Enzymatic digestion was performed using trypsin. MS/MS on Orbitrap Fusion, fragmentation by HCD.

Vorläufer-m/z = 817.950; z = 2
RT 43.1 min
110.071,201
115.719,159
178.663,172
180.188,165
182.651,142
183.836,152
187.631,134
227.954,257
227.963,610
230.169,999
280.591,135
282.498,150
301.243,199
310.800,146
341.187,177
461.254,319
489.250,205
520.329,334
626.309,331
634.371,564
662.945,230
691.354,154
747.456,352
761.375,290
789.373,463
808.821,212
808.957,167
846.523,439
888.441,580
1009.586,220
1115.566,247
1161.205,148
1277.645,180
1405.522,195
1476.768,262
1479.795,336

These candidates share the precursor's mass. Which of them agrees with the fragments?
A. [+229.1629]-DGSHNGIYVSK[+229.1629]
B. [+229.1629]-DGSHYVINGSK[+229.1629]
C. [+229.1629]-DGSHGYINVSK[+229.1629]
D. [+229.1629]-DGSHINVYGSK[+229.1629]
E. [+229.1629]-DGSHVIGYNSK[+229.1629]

The answer is B. b and y ion matches: 3 for A, 10 for B, 3 for C, 5 for D and 3 for E.

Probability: 0.99
Fragment matches:
m/z 520.33: y3 +GSK[+229.1629]
m/z 634.37: y4 +N
m/z 747.46: y5 +I
m/z 846.52: y6 +V
m/z 1009.59: y7 +Y
m/z 489.25: b3 +[+229.1629]-DGS
m/z 626.31: b4 +H
m/z 789.37: b5 +Y
m/z 888.44: b6 +V
m/z 1115.57: b8 +IN
m/z 461.25: a3
m/z 761.38: a5
m/z 110.07: imm. H
m/z 230.17: whole tag